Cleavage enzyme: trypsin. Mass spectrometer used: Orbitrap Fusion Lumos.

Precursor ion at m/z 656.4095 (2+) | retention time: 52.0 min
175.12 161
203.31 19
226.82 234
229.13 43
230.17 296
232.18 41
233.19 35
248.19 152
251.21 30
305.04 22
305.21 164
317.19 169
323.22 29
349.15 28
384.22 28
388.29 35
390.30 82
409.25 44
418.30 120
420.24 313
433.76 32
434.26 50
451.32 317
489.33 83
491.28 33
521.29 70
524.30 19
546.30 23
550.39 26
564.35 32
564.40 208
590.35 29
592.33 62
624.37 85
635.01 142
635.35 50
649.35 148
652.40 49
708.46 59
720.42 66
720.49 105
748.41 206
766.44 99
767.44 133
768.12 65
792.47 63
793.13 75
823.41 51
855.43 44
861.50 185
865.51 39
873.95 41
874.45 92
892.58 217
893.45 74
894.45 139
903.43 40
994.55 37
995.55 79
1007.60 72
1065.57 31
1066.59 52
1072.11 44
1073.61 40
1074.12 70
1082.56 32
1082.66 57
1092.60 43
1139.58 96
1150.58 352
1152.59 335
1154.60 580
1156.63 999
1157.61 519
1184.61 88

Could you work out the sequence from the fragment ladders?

The precursor ion (m/z 656.4095, charge 2+) has a neutral mass of 1310.804 Da.

y ladder, read from the C-terminal end, beginning with water plus a proton (19.018):
y1 451.32: +432.30 = K(+304.21)
y2 564.40: +113.08 = L/I
y? 720.49: +156.09 = a gap that fits R, or G + V (order open)
y? 892.58: +172.09 = a gap that fits A + T (order open)
Subtract the last y ion from the whole peptide (MH+): 419.23 = D with the terminal +304.21

b series, read from the N-terminus, beginning at a proton (1.007):
b1 420.24: +419.23 = D with the terminal +304.21
b2 521.29: +101.05 = T
b3 592.33: +71.04 = A
b4 649.35: +57.02 = G
b5 748.41: +99.06 = V
b6 861.50: +113.09 = L/I
MH+ - H2O - last b ion: 432.30 = K(+304.21)

Result: [TMTpro]-DTAGVLK[TMTpro], 1310.805 Da (calculated). The ladders do not distinguish L from I.

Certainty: 0.95
Annotated peaks: 451.32 = y1, 420.24 = b1, 892.58 = y6, 564.40 = y2, 748.41 = b5, 861.50 = b6, 305.21 = intact tag, 649.35 = b4, 720.49 = y4, 521.29 = b2, 720.42 = a5, 592.33 = b3
Likely also present: [TMTpro]-IAYNVEAAR, charge 2, m/z 655.87; its peaks: 175.12 = y1, 317.19 = y3, 489.33 = b2, 652.40 = b3, 766.44 = b4, 865.51 = b5, 893.45 = y8, 994.55 = b6